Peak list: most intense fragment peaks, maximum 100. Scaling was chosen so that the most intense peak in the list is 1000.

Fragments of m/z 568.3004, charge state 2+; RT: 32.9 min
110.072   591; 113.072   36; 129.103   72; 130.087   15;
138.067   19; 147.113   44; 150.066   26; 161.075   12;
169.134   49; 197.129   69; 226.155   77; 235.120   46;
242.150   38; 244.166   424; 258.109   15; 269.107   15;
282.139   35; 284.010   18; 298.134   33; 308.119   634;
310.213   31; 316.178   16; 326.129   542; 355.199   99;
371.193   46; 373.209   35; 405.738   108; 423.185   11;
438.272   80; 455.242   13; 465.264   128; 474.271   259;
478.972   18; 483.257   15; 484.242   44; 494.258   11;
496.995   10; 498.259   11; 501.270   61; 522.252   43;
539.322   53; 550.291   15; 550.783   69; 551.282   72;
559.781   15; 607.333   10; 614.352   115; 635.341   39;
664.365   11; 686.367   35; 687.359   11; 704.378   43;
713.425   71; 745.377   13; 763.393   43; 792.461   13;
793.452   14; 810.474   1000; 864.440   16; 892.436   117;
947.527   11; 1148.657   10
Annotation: y1 +K (147.113); y2 +P (244.166); y3 +E (373.209); y4 +Q (501.270); y5 +L (614.352); y6 +V (713.425); y7 +P (810.474); y7²⁺ (405.738); y8 +H (947.527); y8²⁺ (474.271); b3 +GMH (326.129); b4 +P (423.185); b5 +V (522.252); b6 +L (635.341); b7 +Q (763.393); b8 +E (892.436); y1-H2O (129.103); y1-NH3 (130.087); y2-H2O (226.155); y3-H2O (355.199); y4-H2O (483.257); y4-NH3 (484.242); y7-H2O (792.461); y7-NH3 (793.452); y8-H2O²⁺ (465.264); b3-H2O (308.119); b7-H2O (745.377); a2 (161.075); a3 (298.134); a5 (494.258); a8 (864.440); prec-NH3²⁺ (559.781); int PV-CO (169.134); int PV (197.129); int HP (235.120); int LQ (242.150); int QE (258.109); int MH (269.107); int PVL (310.213); int LQE (371.193); int PVLQ (438.272); int PVLQEP (664.365); Imm-H (110.072)
Proposed sequence: GMHPVLQEPK
Reliability: 99%
Explained intensity: 91%
Backbone bonds with an ion: 8 of 9
Source protein: POU domain, class 4, transcription factor 3 (POU4F3, Q15319)
Position in protein: 11-20
Precursor neutral mass: 1134.586 Da

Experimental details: The sample under study is from Homo sapiens. Note that fragmentation was by HCD.